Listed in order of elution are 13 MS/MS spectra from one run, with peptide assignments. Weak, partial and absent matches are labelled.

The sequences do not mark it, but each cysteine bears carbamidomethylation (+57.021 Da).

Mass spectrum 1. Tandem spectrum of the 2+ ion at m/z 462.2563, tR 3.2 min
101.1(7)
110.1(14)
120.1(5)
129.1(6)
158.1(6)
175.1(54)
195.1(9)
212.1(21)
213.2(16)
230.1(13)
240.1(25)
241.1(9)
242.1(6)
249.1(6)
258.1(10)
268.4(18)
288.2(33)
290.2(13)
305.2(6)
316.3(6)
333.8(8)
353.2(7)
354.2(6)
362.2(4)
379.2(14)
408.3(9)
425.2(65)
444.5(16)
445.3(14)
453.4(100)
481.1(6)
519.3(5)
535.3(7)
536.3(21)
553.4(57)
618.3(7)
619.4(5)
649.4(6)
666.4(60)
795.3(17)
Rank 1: QEIQHLR (0.50); or QELQHIR (0.50)
Ion assignments (top candidate): 101.1 = a1, 110.1 = imm H, 158.1 = y1-NH3, 175.1 = y1, 230.1 = a2, 240.1 = b2-H2O, 258.1 = b2, 288.2 = y2, 333.8 = y5^2, 353.2 = b3-H2O, 408.3 = y3-NH3, 425.2 = y3, 453.4 = parent-H2O^2, 481.1 = b4-H2O, 535.3 = y4-H2O, 536.3 = y4-NH3, 553.4 = y4, 618.3 = b5-H2O, 649.4 = y5-NH3, 666.4 = y5, 795.3 = y6

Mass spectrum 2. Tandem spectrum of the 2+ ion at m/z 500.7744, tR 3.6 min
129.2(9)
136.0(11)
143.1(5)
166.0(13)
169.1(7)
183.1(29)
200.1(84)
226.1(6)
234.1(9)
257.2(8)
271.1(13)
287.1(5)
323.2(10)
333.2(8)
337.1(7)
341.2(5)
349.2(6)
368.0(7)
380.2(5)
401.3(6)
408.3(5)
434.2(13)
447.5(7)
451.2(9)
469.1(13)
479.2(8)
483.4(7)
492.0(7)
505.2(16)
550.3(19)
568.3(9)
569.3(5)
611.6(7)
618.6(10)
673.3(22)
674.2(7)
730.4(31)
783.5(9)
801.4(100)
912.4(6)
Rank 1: AQAGPAATVSK (0.99)
Ion assignments: 183.1 = b2-NH3, 200.1 = b2, 234.1 = y2, 271.1 = b3, 333.2 = y3, 337.1 = y7^2, 401.3 = y9^2, 408.3 = b5-NH3, 434.2 = y4, 479.2 = b6-NH3, 505.2 = y5, 673.3 = y7, 674.2 = y7+i, 730.4 = y8, 783.5 = y9-H2O, 801.4 = y9, 912.4 = y10-NH3

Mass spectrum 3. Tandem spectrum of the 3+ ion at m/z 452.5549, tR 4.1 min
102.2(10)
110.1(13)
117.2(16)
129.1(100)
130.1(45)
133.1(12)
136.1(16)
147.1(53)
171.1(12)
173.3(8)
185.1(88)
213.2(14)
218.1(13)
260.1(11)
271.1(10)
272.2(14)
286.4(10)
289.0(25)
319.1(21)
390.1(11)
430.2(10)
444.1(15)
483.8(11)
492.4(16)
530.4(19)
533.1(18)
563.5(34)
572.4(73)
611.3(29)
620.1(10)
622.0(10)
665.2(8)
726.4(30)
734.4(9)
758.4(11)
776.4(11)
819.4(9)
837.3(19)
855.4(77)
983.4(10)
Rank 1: LVCKEDYETAK (0.99)
Ion assignments: 129.1 = y1-H2O, 136.1 = imm Y, 147.1 = y1, 185.1 = a2, 213.2 = b2, 218.1 = y2, 430.2 = y4-H2O, 492.4 = y8^2, 563.5 = y9-H2O^2, 572.4 = y9^2, 611.3 = y5, 622.0 = y10^2, 726.4 = y6, 855.4 = y7, 983.4 = y8

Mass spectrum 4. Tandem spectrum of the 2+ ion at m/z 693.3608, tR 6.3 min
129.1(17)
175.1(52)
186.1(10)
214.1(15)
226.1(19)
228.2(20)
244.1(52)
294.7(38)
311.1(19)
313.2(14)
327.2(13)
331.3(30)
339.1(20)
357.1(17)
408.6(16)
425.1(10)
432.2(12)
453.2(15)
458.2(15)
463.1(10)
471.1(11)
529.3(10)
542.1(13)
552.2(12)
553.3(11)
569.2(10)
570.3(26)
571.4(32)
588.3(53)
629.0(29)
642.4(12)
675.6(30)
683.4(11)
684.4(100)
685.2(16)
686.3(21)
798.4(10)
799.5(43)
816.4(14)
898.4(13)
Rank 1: ENINVLDQERR (0.99)
Ion assignments: 175.1 = y1, 226.1 = b2-H2O, 244.1 = b2, 313.2 = y2-H2O, 331.3 = y2, 339.1 = b3-H2O, 357.1 = b3, 453.2 = b4-H2O, 458.2 = y7^2, 471.1 = b4, 552.2 = b5-H2O, 570.3 = b5, 588.3 = y4, 629.0 = y10^2, 683.4 = b6, 684.4 = parent-H2O^2, 686.3 = y5-NH3, 798.4 = b7 or y6-H2O, 816.4 = y6

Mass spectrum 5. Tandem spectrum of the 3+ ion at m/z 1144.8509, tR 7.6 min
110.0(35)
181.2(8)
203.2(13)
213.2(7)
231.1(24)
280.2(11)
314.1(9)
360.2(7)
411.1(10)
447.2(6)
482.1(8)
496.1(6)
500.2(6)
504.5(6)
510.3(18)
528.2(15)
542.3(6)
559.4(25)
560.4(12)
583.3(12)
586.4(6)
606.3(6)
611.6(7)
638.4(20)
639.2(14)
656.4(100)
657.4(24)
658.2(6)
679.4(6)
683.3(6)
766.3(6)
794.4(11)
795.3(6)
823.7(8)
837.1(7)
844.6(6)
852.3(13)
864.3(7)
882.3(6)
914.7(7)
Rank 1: TEEPTVHSSEAAIMNNSQGDGEHFAHPPSEVK (0.90)
Ion assignments: 110.0 = imm H, 203.2 = a2, 231.1 = b2, 280.2 = y5^2, 360.2 = b3, 542.3 = y5-NH3, 559.4 = y5, 560.4 = y5+i, 638.4 = y6-H2O, 656.4 = y6, 657.4 = y6+i, 794.4 = b7, 795.3 = b7+i

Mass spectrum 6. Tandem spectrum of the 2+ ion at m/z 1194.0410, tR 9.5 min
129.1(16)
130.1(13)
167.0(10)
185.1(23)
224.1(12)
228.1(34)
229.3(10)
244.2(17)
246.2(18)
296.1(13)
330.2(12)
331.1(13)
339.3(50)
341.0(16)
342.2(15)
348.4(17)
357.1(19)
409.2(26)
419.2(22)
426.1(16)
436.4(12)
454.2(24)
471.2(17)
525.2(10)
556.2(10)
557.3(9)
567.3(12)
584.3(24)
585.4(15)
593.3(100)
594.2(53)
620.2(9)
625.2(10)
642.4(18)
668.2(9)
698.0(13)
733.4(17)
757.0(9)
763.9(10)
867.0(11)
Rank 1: DKLNINPEDGM[Oxidation]ADYSDPSYVK (0.90)
Ion assignments: 129.1 = y1-H2O, 228.1 = y2-H2O, 244.2 = b2, 246.2 = y2, 339.3 = b3-H2O, 357.1 = b3, 409.2 = y3, 454.2 = b4-NH3, 471.2 = b4, 556.2 = a5, 567.3 = b5-NH3, 584.3 = b5, 593.3 = y5

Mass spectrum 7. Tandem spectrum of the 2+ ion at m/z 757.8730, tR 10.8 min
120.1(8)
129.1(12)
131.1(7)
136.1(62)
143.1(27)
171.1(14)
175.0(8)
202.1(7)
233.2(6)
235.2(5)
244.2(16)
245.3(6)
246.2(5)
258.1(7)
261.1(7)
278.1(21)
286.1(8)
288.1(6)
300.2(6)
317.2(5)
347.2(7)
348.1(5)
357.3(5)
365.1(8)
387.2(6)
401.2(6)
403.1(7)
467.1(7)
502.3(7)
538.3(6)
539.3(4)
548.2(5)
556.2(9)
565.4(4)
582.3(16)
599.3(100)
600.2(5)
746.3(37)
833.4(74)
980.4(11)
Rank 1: AVYNSFSFPGQAAR (0.99)
Ion assignments: 120.1 = imm F, 136.1 = imm Y, 143.1 = a2, 171.1 = b2, 175.0 = y1, 300.2 = y3-NH3, 317.2 = y3, 502.3 = y5, 582.3 = y6-NH3, 599.3 = y6, 600.2 = y6+i, 746.3 = y7, 833.4 = y8, 980.4 = y9

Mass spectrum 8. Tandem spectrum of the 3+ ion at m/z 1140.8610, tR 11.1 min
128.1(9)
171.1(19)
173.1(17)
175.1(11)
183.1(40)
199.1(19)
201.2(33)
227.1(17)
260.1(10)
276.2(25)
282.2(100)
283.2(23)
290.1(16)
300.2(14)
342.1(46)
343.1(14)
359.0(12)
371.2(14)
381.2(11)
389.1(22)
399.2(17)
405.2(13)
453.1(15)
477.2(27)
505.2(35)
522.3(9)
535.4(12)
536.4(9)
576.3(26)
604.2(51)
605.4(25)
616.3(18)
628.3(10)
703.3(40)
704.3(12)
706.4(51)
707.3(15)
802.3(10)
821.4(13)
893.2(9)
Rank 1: VTVVCEPEDYVVVSTEM[Oxidation]QSSESKDTSLETR (0.90)
Ion assignments: 173.1 = a2, 175.1 = y1, 183.1 = b2-H2O, 201.2 = b2, 276.2 = y2, 282.2 = b3-H2O, 300.2 = b3, 381.2 = b4-H2O, 399.2 = b4, 405.2 = y3, 605.4 = y5, 706.4 = y6, 707.3 = y6+i, 821.4 = y7

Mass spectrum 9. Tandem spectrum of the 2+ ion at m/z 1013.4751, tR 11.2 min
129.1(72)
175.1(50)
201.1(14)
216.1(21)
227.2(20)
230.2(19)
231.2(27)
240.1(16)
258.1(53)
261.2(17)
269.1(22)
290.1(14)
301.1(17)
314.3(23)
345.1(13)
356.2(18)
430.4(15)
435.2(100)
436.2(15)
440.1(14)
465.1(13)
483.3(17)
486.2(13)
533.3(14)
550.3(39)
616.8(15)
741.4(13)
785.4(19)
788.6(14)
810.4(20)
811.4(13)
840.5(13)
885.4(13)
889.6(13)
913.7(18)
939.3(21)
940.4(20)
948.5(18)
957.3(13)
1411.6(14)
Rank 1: ISGAEGTKLDDEFLDMER (0.99)
Ion assignments: 175.1 = y1, 201.1 = b2, 230.2 = a3, 240.1 = b3-H2O, 258.1 = b3, 301.1 = a4, 435.2 = y3, 436.2 = y3+i, 550.3 = y4, 810.4 = y6, 811.4 = y6+i, 840.5 = b9-NH3, 885.4 = y15^2, 913.7 = y16^2, 939.3 = y7

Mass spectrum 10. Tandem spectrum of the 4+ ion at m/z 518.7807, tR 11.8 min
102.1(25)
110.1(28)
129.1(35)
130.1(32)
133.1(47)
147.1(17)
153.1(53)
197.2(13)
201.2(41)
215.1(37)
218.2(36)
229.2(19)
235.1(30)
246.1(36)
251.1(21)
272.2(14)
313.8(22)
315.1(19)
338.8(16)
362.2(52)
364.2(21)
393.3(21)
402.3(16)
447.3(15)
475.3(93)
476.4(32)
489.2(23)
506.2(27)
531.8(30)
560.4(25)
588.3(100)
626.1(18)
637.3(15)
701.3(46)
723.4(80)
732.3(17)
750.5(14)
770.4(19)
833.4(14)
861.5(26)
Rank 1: EIIHLLCIEPMPHSAIAK (0.90)
Ion assignments: 102.1 = a1, 110.1 = imm H, 129.1 = y1-H2O, 147.1 = y1, 215.1 = a2, 218.2 = y2, 313.8 = y6^2, 362.2 = y7^2, 402.3 = y4, 475.3 = b4-H2O, 489.2 = y5, 531.8 = y10-H2O^2, 588.3 = b5-H2O or y11-H2O^2, 723.4 = y7, 861.5 = b7-H2O

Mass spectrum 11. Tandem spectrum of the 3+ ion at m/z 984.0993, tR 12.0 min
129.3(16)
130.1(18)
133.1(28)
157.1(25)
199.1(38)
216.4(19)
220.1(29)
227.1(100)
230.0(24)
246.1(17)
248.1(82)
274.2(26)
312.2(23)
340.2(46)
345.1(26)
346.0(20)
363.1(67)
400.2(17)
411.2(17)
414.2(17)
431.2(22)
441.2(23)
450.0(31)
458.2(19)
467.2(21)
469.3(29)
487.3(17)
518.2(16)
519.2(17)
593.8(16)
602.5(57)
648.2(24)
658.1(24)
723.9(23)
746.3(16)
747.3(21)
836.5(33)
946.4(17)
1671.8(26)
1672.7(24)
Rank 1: CSDSQSWEDIAPEIEPCAENRLDTK (0.90)
Ion assignments: 130.1 = y1-NH3, 133.1 = a1, 220.1 = a2, 230.0 = b2-H2O, 248.1 = y2, 345.1 = y3-H2O or b3-H2O, 363.1 = b3 or y3, 450.0 = b4, 458.2 = y4-H2O, 602.5 = y10^2, 648.2 = b6-NH3, 746.3 = y6, 836.5 = y14^2, 946.4 = y8, 1671.8 = y14, 1672.7 = y14+i

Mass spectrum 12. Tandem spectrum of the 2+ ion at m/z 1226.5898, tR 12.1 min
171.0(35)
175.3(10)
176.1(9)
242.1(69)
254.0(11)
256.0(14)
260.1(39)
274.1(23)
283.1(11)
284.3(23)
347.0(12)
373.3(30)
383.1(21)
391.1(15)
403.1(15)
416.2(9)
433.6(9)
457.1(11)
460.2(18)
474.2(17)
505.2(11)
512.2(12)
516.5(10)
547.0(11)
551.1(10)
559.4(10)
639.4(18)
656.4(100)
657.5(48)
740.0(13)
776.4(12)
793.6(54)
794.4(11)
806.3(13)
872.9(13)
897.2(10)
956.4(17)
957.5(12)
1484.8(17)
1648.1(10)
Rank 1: TSALCADSYNASLAAYHPWVVR (0.90)
Ion assignments: 171.0 = b2-H2O, 175.3 = y1, 242.1 = b3-H2O, 260.1 = b3, 274.1 = y2, 373.3 = y3, 505.2 = a5, 559.4 = y4, 639.4 = y5-NH3, 656.4 = y5, 657.5 = y5+i, 776.4 = y6-NH3, 793.6 = y6, 794.4 = y6+i, 806.3 = b8, 956.4 = y7, 957.5 = y7+i

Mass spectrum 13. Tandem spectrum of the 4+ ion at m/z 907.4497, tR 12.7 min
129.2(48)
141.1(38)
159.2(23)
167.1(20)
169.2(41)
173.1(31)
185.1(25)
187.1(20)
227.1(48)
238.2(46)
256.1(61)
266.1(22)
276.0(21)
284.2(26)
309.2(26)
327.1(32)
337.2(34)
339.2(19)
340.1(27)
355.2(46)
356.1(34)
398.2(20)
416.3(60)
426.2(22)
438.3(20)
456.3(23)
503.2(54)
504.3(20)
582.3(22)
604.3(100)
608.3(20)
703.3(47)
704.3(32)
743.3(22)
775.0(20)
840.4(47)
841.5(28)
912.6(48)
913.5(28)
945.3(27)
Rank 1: APSVATVGSICDLNLKIPEINSSDM[Oxidation]SAHVTSPSGR (0.90)
Ion assignments: 141.1 = a2, 169.2 = b2, 238.2 = b3-H2O, 256.1 = b3, 337.2 = b4-H2O, 355.2 = b4, 398.2 = y4-H2O, 416.3 = y4, 426.2 = b5, 456.3 = y9^2, 503.2 = y5, 504.3 = y5+i, 604.3 = y6, 608.3 = b7-H2O, 703.3 = y7, 775.0 = y15^2, 840.4 = y8, 841.5 = y8+i

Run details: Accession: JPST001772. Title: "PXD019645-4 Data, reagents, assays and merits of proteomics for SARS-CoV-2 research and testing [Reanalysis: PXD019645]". Cell lysates digested, fractionated, analysed by LC-MS/MS on an Orbitrap Fusion Lumos. The enzyme used for digestion was trypsin. Instrument | Orbitrap Fusion Lumos. Low-resolution MS/MS; allow 0.5 m/z on fragment masses.